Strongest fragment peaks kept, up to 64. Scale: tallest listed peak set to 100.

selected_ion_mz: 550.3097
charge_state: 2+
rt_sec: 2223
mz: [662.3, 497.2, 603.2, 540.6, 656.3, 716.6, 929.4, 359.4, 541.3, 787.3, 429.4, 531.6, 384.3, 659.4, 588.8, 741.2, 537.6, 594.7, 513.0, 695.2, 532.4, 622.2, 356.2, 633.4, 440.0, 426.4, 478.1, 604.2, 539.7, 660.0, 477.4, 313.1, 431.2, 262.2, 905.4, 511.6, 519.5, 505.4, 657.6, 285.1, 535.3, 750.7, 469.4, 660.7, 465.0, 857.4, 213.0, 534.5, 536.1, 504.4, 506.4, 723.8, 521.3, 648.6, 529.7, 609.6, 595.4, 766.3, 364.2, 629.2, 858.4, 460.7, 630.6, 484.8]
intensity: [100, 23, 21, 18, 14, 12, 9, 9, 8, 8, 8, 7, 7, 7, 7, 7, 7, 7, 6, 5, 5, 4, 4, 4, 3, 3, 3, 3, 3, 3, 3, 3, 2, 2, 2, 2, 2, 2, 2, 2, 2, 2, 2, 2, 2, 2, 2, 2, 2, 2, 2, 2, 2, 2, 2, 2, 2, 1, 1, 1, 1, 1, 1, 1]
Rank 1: AVAAALPFPDK (0.99)
PTMs: none; Elemental formula: C52H82N12O14; Monoisotopic mass: 1098.6073 Da; Precursor error: -2.3 ppm; Cleavages seen: 6 of 10; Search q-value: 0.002
Assigned peaks: 262.2 y2; 359.4 y3; 603.2 y5; 716.6 y6; 787.3 y7; 929.4 y9; 313.1 b4; 384.3 b5; 497.2 b6; 285.1 a4; 541.3 parent-H2O^2; 604.2 y5+i

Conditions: The sample material stems from Verticillium longisporum. Conditions of this sample: strain: Vl43; material: culture supernatant (exoproteome); medium: simulated xylem medium; time: 4 days in test medium after 4 days pre-culture. Protein digestion was performed with trypsin. Instrument used: LTQ Orbitrap Velos. Fragmentation used: CID. The fragment scans are low resolution (about ±0.5 m/z).